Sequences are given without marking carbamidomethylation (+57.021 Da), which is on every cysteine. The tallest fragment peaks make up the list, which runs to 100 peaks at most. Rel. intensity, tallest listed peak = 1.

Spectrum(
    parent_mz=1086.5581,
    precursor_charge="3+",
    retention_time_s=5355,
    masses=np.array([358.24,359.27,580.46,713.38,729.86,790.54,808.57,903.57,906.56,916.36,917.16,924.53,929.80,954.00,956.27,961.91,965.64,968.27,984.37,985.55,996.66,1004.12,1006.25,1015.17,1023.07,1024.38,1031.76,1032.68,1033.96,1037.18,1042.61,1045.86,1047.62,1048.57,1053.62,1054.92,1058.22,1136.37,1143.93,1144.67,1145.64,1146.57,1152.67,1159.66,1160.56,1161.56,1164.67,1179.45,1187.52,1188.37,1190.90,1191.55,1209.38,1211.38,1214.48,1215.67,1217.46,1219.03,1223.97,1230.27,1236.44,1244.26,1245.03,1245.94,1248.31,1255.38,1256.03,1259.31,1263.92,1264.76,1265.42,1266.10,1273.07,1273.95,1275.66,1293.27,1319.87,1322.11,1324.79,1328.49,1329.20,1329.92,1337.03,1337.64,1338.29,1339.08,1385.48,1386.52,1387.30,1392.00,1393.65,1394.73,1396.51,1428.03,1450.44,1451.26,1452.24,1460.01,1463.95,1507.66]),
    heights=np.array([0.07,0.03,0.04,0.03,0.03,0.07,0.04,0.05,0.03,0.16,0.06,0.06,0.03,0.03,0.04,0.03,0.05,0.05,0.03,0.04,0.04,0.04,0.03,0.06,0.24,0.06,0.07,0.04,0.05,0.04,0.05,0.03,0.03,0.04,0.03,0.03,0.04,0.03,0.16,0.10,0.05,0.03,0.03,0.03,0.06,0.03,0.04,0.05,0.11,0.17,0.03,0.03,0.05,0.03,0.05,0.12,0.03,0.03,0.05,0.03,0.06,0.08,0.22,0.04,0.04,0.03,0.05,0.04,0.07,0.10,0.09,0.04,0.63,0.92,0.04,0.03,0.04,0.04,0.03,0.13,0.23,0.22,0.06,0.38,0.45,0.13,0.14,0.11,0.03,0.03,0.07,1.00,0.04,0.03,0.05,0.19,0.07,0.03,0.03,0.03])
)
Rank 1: DEIILEGNSLENVSQSAANIKQ(deam)ICNVRNK
Reliability: 45%
Also possible: DEIILEGNSLENVSQSAANIKQICNVRNK via the M+1 peak, 20%; DEIILEGNSLEN(deam)VSQSAANIKQICNVRNK, 10%
Precursor neutral mass: 3256.652 Da
Peak labels for the first candidate: 358.24 b3; 713.38 b6; 790.54 y6; 903.57 y7; 916.36 y16^2; 1023.07 y18^2; 1143.93 y20^2; 1160.56 y9; 1161.56 y9 isotope; 1187.52 y21^2; 1245.03 y22^2; 1273.07 y23^2; 1273.95 y10; 1337.64 y24^2; 1385.48 y25-H2O^2

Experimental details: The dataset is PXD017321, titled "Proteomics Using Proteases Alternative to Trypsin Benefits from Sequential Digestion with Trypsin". Sampled organism(s): Schizosaccharomyces pombe OY26. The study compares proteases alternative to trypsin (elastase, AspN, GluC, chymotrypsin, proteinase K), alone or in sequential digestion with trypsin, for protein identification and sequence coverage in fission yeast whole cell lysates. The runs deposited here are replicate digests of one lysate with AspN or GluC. Recorded for this sample: strain: oy26; material: whole cell lysate; extract: in-gel digest with AspN. The sample was digested using Asp-N. Note that the data were acquired on LTQ Orbitrap Elite with CID fragmentation. Expect fragment mass errors of up to 0.5 m/z.